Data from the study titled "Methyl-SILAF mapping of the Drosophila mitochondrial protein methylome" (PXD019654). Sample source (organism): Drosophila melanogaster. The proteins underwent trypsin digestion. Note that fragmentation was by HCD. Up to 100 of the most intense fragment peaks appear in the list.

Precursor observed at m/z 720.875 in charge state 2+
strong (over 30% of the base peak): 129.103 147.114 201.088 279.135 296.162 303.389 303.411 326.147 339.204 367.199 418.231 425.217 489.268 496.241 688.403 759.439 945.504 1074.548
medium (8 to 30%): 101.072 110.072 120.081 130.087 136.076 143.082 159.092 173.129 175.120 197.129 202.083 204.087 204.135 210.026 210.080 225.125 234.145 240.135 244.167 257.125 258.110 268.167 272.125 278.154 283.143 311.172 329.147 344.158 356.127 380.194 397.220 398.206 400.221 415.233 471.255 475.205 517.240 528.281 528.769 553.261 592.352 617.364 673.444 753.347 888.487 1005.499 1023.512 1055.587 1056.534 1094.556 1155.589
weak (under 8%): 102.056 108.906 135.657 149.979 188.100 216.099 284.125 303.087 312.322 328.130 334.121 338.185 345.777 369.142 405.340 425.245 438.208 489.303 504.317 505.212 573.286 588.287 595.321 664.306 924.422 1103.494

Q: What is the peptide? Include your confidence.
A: [Gln->pyro-Glu]-QLAAEGEAAKAPSSK
Probability correct: 99%
Not ruled out: none

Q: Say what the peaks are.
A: b3 = 296.162 | y10 = 945.504 | y4 = 418.231 | b4 = 367.199 | y8 = 759.439 | y5 = 489.268 | y1-H2O = 129.103 | y7 = 688.403 | b3-NH3 = 279.135 | a4 = 339.204 | AE internal = 201.088 | b5 = 496.241 | y11 = 1074.548 | y1 = 147.114 | b11 = 1023.512 | y6 = 617.364 | AAE internal = 272.125 | a3 = 268.167 | y1-NH3 = 130.087 | y9 = 888.487 | b8 = 753.347 | AA internal = 143.082 | y2 = 234.145 | b6 = 553.261 | y5-H2O = 471.255 | AEG internal = 258.110 | b11-H2O = 1005.499 | a2 = 197.129 | y4-H2O = 400.221 | y11-H2O = 1056.534 | AAEG internal = 329.147 | imm. Q = 101.072 | b3-H2O = 278.154 | b2 = 225.125 | y11-H2O++ = 528.769 | imm. E = 102.056

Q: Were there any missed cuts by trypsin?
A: 1 found, after K10.